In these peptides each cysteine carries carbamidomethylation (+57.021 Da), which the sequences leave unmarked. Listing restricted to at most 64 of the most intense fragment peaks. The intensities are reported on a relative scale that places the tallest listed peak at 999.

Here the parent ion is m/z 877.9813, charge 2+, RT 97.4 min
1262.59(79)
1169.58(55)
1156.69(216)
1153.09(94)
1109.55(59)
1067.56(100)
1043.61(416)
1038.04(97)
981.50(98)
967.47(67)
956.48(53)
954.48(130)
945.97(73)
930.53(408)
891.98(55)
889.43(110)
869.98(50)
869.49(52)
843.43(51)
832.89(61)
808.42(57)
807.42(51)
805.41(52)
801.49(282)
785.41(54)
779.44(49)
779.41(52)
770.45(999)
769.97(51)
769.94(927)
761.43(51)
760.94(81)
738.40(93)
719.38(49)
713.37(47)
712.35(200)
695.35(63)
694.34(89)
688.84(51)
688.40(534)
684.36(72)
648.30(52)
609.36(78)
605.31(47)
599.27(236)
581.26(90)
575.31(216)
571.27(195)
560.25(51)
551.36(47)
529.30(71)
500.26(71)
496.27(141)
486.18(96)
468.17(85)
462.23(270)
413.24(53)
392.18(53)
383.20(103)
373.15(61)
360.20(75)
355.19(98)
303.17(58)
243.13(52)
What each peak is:
y(4)	462.23
y(5)	575.31
y(6)	688.40
y(7)	801.49
y(8)	930.53
y(9)	1043.61
y(10)	1156.69
y(14)(2+)	769.94
b(5)	486.18
b(6)	599.27
b(7)	712.35
b(9)	954.48
b(10)	1067.56
y(14)-H2O(2+)	760.94
y(14)-NH3(2+)	761.43
b(5)-H2O	468.17
b(6)-H2O	581.26
b(7)-H2O	694.34
b(8)-H2O	807.42
a(6)	571.27
LE internal	243.13
PDGLLL internal	609.36
y(14)(2+)+i	770.45
Sequence: DTPDGLLLELLINNSK [99%]
PTMs: none; Backbone bonds with an ion: 9 of 15; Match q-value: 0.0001

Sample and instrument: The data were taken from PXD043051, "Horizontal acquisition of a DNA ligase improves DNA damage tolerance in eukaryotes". The sample derives from Adineta vaga. Sample details: material: whole animal soluble protein extract. Proteolytic enzyme: trypsin. MS used: timsTOF Pro.